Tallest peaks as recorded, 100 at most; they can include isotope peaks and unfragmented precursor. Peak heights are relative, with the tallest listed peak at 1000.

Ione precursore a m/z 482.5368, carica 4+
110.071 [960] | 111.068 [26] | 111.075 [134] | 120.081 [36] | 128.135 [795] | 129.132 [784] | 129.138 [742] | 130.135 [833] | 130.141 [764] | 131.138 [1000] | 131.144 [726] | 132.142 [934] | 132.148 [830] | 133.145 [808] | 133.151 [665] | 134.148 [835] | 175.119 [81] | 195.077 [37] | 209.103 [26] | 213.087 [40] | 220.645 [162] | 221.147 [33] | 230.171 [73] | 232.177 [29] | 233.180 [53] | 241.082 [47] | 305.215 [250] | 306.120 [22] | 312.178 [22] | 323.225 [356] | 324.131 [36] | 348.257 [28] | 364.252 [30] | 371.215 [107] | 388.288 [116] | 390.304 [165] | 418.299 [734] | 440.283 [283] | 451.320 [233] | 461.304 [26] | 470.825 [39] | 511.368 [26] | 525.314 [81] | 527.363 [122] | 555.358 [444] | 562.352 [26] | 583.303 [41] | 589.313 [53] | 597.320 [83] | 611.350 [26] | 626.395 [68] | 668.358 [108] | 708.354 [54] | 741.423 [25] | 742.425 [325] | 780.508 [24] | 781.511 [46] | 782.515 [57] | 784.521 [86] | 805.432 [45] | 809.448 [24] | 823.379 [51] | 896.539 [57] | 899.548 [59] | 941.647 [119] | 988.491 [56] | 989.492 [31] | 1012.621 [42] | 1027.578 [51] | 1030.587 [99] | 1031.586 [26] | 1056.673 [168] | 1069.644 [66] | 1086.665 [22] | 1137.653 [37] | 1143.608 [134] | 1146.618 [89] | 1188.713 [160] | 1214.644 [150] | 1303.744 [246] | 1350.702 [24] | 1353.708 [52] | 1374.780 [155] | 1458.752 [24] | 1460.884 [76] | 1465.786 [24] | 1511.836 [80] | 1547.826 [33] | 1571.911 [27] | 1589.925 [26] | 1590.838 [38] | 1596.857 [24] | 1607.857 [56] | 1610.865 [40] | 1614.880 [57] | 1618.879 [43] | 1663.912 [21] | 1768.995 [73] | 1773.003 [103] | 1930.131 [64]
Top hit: [TMTpro]-IHADMDGK[TMTpro]K[TMTpro]
Posterior probability: 98%
Molecular formula: C66[13C]21H146N16[15N]6O23S
Intensity explained: 71%
Bonds covered: 6 of 8
Source protein: Pleckstrin and Sec7 domain containing 3 (Psd3, A0A8I5Y8H6)
Observed mass: 1926.118 Da
Order taken from the database: M5-D6, G7-K8
Matched peaks:
mz,ion
110.071,imm(H)
111.075,imm(H) iso1
128.135,tag reporter
129.132,tag reporter
129.138,tag reporter
130.135,tag reporter
130.141,tag reporter
131.138,tag reporter
131.144,tag reporter
132.142,tag reporter
132.148,tag reporter
133.145,tag reporter
133.151,tag reporter
134.148,tag reporter
305.215,whole tag
324.131,int HAD
371.215,b4++
390.304,a1
418.299,b1
451.320,y1
470.825,y3++
527.363,a2
555.358,b2
626.395,b3
741.423,b4

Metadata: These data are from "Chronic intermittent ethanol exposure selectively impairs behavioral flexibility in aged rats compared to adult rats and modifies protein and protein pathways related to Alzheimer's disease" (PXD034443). Source species: Rattus norvegicus. Sample conditions: material: hippocampus; time: aged (70 weeks old at start); tmt mix: ethanol gavage and water gavage rats; fraction: 8. The protease here was trypsin. Mass spectrometer used: Q Exactive HF.